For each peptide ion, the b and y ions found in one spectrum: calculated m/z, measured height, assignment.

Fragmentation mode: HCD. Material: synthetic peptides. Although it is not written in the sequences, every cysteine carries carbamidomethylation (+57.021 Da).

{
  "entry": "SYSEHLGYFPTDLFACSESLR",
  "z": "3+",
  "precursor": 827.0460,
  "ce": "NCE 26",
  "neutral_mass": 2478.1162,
  "mz_array": [175.1190, 251.1026, 375.2350, 376.1738, 411.6924, 485.2266, 504.2776, 541.7686, 591.3097, 698.3323, 699.3041, 717.3203, 751.3403, 755.8461, 771.8665, 774.3417, 822.3774, 829.3803, 864.8989, 937.4050, 969.4459, 1082.5299, 1084.4734, 1197.5569, 1298.6045, 1395.6573, 1397.6008, 1510.6849],
  "intensity_array": [11, 3, 9, 11, 4, 15, 4, 8, 31, 24, 27, 8, 70, 17, 3, 3, 100, 3, 3, 23, 77, 20, 69, 13, 8, 9, 22, 9],
  "annotation": ["y1", "b2", "y3", "y6^2", "y7^2", "y8^2", "y4", "y9^2", "y5", "y12^2", "b12^2", "b6", "y6", "b13^2", "y13^2", "b7", "y7", "b14^2", "b15^2", "b8", "y8", "y9", "b9", "y10", "y11", "y12", "b12", "b13"]
}

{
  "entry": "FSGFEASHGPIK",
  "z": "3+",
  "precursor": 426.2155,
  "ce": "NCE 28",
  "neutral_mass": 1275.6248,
  "mz_array": [147.1128, 235.1077, 260.1969, 276.1686, 292.1292, 319.6847, 355.2032, 357.2496, 414.2711, 419.7245, 432.1878, 439.1976, 460.6985, 493.2587, 521.7695, 551.3300, 565.2855, 568.2402, 638.3621, 709.3992, 838.4418, 920.3897, 985.5101],
  "intensity_array": [34, 29, 4, 4, 16, 3, 10, 13, 45, 21, 1, 1, 1, 41, 77, 23, 100, 1, 42, 78, 62, 1, 6],
  "annotation": ["y1", "b2", "y2", "y5^2", "b3", "y6^2", "y7^2", "y3", "y4", "y8^2", "b8^2", "b4", "b9^2", "y9^2", "y10^2", "y5", "y11^2", "b5", "y6", "y7", "y8", "b9", "y9"]
}

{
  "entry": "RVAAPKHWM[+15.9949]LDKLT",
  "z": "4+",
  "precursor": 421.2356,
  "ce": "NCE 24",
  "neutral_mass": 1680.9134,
  "mz_array": [120.0655, 164.1106, 199.6292, 233.1496, 254.1574, 256.1768, 295.1814, 312.2030, 316.1838, 327.2139, 361.2445, 365.1956, 380.7325, 398.2510, 402.8903, 428.8972, 441.2326, 452.5762, 461.7388, 473.7721, 476.2715, 483.9310, 521.6257, 530.2682, 547.2899, 589.3555, 594.3157, 603.8318, 623.3987, 642.8421, 661.3453, 678.3607, 713.8792, 725.3928, 736.3909, 760.4576, 922.4703, 1059.5292],
  "intensity_array": [87, 2, 2, 11, 2, 14, 3, 1, 13, 100, 6, 30, 70, 57, 6, 70, 15, 6, 32, 21, 14, 41, 63, 4, 9, 21, 7, 7, 15, 42, 27, 3, 1, 23, 5, 1, 2, 2],
  "annotation": ["y1", "b3^2", "b4^2", "y2", "b7^3", "b2", "y5^2", "b6^2", "b8^3", "b3", "y3", "b9^3", "b7^2", "b4", "b10^3", "y10^3", "b11^3", "y11^3", "y7^2", "b8^2", "y4", "b12^3", "b13^3", "y8^2", "b9^2", "y5", "y9^2", "b10^2", "b6", "y10^2", "b11^2", "y11^2", "y12^2", "b12^2", "y6", "b7", "y7", "y8"]
}

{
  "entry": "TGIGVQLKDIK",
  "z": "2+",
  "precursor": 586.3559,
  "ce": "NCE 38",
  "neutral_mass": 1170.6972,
  "mz_array": [147.1128, 159.0764, 260.1969, 272.1605, 329.1819, 375.2238, 399.2476, 428.2504, 450.7793, 503.3188, 507.3213, 535.8320, 556.3090, 616.4028, 669.3930, 744.4614, 797.4880, 843.5298, 900.5513, 912.5149, 1013.6354, 1070.6569],
  "intensity_array": [72, 41, 100, 13, 28, 33, 2, 9, 13, 35, 7, 6, 6, 32, 2, 28, 2, 15, 88, 26, 8, 5],
  "annotation": ["y1", "b2", "y2", "b3", "b4", "y3", "b8^2", "b5", "y8^2", "y4", "y9^2", "y10^2", "b6", "y5", "b7", "y6", "b8", "y7", "y8", "b9", "y9", "y10"]
}

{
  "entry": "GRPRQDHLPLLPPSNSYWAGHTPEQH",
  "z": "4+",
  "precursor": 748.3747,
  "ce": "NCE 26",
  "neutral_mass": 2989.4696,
  "mz_array": [156.0768, 284.1353, 355.6883, 374.6723, 403.1830, 438.7016, 480.7597, 510.2307, 531.7412, 585.8282, 589.3201, 611.2784, 642.3702, 645.3112, 705.7009, 710.3693, 729.3800, 748.3871, 782.9390, 794.0734, 805.3588, 805.8528, 827.7560, 839.9604, 854.3792, 876.3959, 883.4764, 903.1211, 945.8073, 965.0081, 1015.9896, 1062.4752, 1093.5663, 1141.0610, 1225.5385],
  "intensity_array": [5, 1, 7, 1, 1, 1, 2, 4, 2, 1, 1, 2, 9, 1, 1, 2, 1, 100, 1, 2, 2, 1, 3, 1, 2, 3, 1, 2, 4, 5, 2, 2, 1, 1, 1],
  "annotation": ["y1", "y2", "b6^2", "y6^2", "y7^2", "y8^2", "b8^2", "y4", "y9^2", "b10^2", "b16^3", "y5", "b11^2", "y17^3", "b18^3", "b6", "b19^3", "b20^3", "b14^2", "b21^3", "y7", "y14^2", "b22^3", "b15^2", "y15^2", "y8", "b16^2", "b24^3", "b25^3", "b17^2", "y18^2", "y9", "b19^2", "y20^2", "y10"]
}

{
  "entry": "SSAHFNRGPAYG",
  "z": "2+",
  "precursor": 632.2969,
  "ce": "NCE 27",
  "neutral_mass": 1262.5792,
  "mz_array": [175.0713, 239.1026, 383.1674, 400.6935, 407.1925, 429.2043, 464.2140, 477.7307, 509.7463, 513.2492, 530.2358, 545.2649, 588.7809, 594.7809, 620.3151, 644.2787, 734.3580, 800.3798, 857.4012, 881.4265, 1018.4854, 1025.4912, 1089.5225],
  "intensity_array": [4, 13, 38, 2, 8, 5, 5, 8, 90, 100, 18, 36, 14, 80, 7, 5, 40, 10, 8, 77, 16, 12, 5],
  "annotation": ["b2", "y2", "b4", "b7^2", "y4", "b8^2", "y5", "b9^2", "y9^2", "b10^2", "b5", "y10^2", "y11^2", "b11^2", "y6", "b6", "y7", "b7", "b8", "y8", "y9", "b10", "y10"]
}

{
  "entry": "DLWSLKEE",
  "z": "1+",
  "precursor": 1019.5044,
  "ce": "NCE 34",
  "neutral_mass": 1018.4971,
  "mz_array": [148.0604, 229.1183, 277.1030, 405.1980, 415.1976, 502.2296, 518.2820, 605.3141, 615.3137, 743.4086, 791.3934, 872.4512, 904.4775],
  "intensity_array": [5, 45, 4, 100, 63, 72, 22, 27, 9, 4, 12, 36, 5],
  "annotation": ["y1", "b2", "y2", "y3", "b3", "b4", "y4", "y5", "b5", "b6", "y6", "b7", "y7"]
}

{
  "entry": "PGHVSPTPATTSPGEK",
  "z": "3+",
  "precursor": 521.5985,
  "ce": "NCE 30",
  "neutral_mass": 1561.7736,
  "mz_array": [147.1128, 155.0815, 239.6241, 276.1554, 288.1505, 292.1404, 309.6583, 333.1768, 338.6743, 360.1821, 387.2007, 391.2088, 422.7192, 430.2296, 444.2271, 473.2431, 478.2408, 494.7509, 517.2617, 543.2773, 575.2936, 586.7933, 618.3093, 676.3413, 719.3570, 733.3677, 790.3941, 844.4312, 887.4469, 945.4789, 988.4946],
  "intensity_array": [3, 2, 4, 1, 24, 12, 1, 2, 23, 3, 8, 18, 7, 34, 100, 3, 33, 1, 18, 2, 4, 1, 25, 43, 58, 1, 31, 6, 55, 1, 1],
  "annotation": ["y1", "b2", "b5^2", "y2", "b6^2", "b3", "y6^2", "y3", "b7^2", "y7^2", "b8^2", "b4", "b9^2", "y4", "y9^2", "b10^2", "b5", "y10^2", "y5", "y11^2", "b6", "y12^2", "y6", "b7", "y7", "y15^2", "y8", "b9", "y9", "b10", "y10"]
}

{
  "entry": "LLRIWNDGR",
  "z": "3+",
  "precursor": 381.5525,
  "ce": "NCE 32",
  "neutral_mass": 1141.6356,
  "mz_array": [175.1190, 192.1419, 227.1754, 232.1404, 341.7236, 347.1674, 383.2765, 458.7410, 461.2103, 484.7693, 496.3606, 515.2831, 647.2896, 682.4399, 760.3737],
  "intensity_array": [17, 1, 3, 100, 1, 14, 21, 29, 22, 1, 5, 69, 13, 3, 11],
  "annotation": ["y1", "b3^2", "b2", "y2", "b5^2", "y3", "b3", "y7^2", "y4", "b8^2", "b4", "y8^2", "y5", "b5", "y6"]
}